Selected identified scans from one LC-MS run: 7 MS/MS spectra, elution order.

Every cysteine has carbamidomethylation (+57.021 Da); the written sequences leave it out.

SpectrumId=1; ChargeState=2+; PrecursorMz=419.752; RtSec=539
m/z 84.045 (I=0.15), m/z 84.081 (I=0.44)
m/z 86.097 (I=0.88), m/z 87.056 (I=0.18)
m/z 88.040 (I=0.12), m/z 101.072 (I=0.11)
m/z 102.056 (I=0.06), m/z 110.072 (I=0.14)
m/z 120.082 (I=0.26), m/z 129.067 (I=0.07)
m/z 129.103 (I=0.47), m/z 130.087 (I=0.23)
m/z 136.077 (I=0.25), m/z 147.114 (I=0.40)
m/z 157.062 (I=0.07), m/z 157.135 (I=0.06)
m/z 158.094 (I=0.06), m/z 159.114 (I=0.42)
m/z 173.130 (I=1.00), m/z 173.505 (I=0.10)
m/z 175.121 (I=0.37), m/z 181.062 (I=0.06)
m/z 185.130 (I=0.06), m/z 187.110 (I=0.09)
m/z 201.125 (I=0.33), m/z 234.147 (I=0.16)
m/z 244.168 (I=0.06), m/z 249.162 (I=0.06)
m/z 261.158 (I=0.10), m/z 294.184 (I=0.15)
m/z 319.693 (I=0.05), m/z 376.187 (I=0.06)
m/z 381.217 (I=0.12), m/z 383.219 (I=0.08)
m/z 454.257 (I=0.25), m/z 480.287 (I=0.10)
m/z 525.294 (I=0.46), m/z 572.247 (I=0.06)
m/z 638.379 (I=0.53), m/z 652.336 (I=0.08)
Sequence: SILAAAHR - 0.99
Matched peaks: 86.097 imm. L/I; 110.072 imm. H; 157.135 int LA-28; 158.094 y(1)-17; 173.130 a(2); 175.121 y(1); 185.130 int LA; 201.125 b(2); 319.693 y(6)^2; 383.219 y(3); 454.257 y(4); 525.294 y(5); 638.379 y(6)

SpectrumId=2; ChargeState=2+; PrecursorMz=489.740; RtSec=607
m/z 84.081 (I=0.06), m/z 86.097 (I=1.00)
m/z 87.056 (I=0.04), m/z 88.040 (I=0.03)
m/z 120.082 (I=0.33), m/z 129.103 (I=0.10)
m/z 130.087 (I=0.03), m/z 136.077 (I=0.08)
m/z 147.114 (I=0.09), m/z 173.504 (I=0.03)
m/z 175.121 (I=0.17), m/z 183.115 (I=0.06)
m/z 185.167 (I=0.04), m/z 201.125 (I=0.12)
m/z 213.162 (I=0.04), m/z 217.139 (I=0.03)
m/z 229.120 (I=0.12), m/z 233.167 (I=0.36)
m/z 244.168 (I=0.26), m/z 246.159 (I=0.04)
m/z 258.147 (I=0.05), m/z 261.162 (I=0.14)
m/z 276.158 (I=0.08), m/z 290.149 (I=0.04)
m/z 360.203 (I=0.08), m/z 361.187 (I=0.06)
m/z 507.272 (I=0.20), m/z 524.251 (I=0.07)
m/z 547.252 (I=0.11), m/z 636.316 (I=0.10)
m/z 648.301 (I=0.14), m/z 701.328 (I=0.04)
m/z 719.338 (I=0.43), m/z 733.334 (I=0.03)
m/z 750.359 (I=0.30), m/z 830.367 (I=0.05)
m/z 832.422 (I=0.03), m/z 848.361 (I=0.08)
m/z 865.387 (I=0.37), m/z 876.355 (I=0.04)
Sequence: IDNEFNAR - 0.99
Matched peaks: 86.097 imm. L/I; 87.056 imm. N; 88.040 imm. D; 120.082 imm. F; 175.121 y(1); 201.125 a(2); 229.120 b(2); 246.159 y(2); 360.203 y(3); 507.272 y(4); 636.316 y(5); 733.334 y(6)-17; 750.359 y(6); 848.361 y(7)-17; 865.387 y(7)

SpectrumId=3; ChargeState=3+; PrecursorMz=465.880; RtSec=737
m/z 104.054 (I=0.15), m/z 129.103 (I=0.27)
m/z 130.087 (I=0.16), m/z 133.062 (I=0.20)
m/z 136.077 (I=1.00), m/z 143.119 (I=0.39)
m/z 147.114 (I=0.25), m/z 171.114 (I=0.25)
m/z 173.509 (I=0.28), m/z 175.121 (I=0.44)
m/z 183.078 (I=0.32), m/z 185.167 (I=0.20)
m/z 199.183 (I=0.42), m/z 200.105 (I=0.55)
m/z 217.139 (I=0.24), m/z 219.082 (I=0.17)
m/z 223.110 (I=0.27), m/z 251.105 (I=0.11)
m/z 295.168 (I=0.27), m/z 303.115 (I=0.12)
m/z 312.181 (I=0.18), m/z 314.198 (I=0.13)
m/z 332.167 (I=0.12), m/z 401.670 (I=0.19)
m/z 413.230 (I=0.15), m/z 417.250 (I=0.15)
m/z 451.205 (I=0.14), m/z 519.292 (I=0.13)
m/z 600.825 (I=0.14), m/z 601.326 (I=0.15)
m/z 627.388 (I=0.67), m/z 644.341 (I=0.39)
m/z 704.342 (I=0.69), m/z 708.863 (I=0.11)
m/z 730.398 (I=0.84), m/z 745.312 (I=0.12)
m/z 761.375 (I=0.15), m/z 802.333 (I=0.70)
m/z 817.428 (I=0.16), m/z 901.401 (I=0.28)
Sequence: YSMLVGGCDTHR - 0.99
Matched peaks: 104.054 imm. M; 136.077 imm. Y; 175.121 y(1); 223.110 a(2); 251.105 b(2); 312.181 y(2); 332.167 int SML; 401.670 y(7)^2; 413.230 y(3); 451.205 y(8)^2; 745.312 y(6); 802.333 y(7); 901.401 y(8)

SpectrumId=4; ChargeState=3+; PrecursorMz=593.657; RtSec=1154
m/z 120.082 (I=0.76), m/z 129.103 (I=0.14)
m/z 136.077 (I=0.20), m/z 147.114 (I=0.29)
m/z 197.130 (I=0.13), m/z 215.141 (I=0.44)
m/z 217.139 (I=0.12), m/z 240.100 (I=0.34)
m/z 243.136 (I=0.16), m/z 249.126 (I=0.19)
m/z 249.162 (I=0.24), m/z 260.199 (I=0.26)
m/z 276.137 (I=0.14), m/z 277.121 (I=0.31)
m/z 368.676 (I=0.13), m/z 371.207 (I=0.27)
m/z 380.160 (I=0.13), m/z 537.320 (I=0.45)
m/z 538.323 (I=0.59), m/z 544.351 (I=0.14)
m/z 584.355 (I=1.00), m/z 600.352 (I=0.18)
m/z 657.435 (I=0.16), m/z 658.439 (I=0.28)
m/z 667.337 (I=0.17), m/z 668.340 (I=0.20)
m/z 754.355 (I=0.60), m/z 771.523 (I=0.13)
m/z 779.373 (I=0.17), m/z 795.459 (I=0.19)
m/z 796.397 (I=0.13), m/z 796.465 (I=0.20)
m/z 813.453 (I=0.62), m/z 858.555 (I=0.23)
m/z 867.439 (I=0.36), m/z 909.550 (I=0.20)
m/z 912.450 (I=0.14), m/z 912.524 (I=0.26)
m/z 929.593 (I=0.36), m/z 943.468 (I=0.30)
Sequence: HGINTSSGIVSELIHSK - 0.90
Matched peaks: 129.103 y(1)-18; 147.114 y(1); 368.676 b(8)-18^2; 371.207 y(3); 754.355 b(8); 813.453 y(7); 867.439 b(9); 912.524 y(8)

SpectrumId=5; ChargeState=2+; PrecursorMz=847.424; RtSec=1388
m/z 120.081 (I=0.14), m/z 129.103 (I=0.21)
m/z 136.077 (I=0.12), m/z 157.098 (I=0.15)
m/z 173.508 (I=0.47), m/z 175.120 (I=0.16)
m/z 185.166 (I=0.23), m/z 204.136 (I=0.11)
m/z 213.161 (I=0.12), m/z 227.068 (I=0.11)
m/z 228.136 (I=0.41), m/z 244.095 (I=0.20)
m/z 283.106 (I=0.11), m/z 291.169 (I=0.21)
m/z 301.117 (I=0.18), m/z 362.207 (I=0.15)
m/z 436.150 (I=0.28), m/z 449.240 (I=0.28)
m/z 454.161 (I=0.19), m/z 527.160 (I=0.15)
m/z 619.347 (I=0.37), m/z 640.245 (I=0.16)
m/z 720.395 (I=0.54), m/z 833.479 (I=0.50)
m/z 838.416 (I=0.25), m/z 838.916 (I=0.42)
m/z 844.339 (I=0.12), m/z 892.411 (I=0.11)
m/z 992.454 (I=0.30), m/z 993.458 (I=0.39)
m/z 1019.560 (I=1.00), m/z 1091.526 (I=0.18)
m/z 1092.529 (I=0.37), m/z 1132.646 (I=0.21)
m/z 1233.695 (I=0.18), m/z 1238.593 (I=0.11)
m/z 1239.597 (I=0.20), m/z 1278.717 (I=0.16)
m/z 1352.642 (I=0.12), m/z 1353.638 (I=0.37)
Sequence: QDGCTIWLTGLSASGK - 0.99
Matched peaks: 129.103 y(1)-18; 204.136 y(2); 227.068 b(2)-17; 244.095 b(2); 283.106 b(3)-18; 291.169 y(3); 301.117 b(3); 362.207 y(4); 449.240 y(5); 619.347 y(7); 720.395 y(8); 833.479 y(9); 838.416 p-18^2; 838.916 p-17^2; 844.339 b(7)-17; 1019.560 y(10); 1132.646 y(11); 1233.695 y(12)

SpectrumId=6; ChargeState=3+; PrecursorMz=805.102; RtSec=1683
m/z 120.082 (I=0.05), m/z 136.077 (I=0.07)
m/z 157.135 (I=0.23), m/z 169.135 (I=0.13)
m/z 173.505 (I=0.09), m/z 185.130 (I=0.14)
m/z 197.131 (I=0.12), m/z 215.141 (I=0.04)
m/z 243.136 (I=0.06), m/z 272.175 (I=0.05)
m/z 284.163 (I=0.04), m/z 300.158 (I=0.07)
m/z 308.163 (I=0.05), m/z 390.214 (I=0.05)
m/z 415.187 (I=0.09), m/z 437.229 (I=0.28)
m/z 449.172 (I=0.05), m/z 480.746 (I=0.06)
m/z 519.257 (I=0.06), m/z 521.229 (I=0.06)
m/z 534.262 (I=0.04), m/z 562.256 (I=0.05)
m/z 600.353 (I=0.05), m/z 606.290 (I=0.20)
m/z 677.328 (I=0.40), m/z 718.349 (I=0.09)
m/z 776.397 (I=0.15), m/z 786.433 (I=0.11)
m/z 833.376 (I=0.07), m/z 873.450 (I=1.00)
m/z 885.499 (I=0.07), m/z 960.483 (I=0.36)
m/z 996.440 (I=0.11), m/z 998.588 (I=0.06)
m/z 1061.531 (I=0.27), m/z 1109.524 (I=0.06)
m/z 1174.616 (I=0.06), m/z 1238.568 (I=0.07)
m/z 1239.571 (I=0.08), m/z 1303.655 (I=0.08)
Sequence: KNELLSEAQSSDILVWNLTPR - 0.90
Matched peaks: 272.175 y(2); 600.353 y(5); 786.433 y(6); 885.499 y(7); 998.588 y(8)

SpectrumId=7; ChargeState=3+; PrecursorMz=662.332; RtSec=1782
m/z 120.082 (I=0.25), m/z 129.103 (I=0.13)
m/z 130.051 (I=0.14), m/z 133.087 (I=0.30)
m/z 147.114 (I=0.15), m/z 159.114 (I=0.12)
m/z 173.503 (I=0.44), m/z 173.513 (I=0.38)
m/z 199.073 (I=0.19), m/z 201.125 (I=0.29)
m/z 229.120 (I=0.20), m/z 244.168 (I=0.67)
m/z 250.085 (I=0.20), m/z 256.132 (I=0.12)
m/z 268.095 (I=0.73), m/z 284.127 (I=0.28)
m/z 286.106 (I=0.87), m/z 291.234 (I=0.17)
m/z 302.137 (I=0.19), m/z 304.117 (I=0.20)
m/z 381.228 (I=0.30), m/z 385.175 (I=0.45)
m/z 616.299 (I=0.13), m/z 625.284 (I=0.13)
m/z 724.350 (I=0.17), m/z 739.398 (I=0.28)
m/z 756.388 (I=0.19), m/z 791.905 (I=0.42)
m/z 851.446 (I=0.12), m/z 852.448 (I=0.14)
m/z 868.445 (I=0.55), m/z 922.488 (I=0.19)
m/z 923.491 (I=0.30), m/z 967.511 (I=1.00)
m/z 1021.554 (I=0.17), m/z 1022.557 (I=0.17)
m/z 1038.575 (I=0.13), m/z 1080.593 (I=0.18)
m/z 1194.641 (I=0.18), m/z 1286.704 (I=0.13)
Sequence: [Acetyl]-SSSVASTENIVENMLHPK - 0.99
Matched peaks: 129.103 y(1)-18; 130.051 b(1); 147.114 y(1); 199.073 b(2)-18; 201.125 int VE-28; 229.120 int VE; 244.168 y(2); 286.106 b(3)-18; 304.117 b(3); 381.228 y(3); 385.175 b(4)-18; 739.398 y(6); 756.388 y(13)^2; 791.905 y(14)^2; 868.445 y(7); 967.511 y(8); 1080.593 y(9); 1194.641 y(10)

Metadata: In terms of species, the sample is from Saccharomyces cerevisiae. Yeast OrthoRep populations carrying the Arabidopsis methionine synthases AtMS1 or AtMS2 were continuously evolved under rising selenomethionine in methionine-free medium. Label-free untargeted proteomics compared evolved with unevolved (starter) populations of each enzyme to assess target enzyme abundance and host methionine metabolic adaptation. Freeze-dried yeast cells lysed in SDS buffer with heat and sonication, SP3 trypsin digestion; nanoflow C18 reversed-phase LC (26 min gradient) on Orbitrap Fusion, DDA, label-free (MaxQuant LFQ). Conditions of this sample: method: nano C18 LC, Orbitrap Fusion DDA, label-free. The proteins had been digested by trypsin. How were the ions fragmented? By HCD.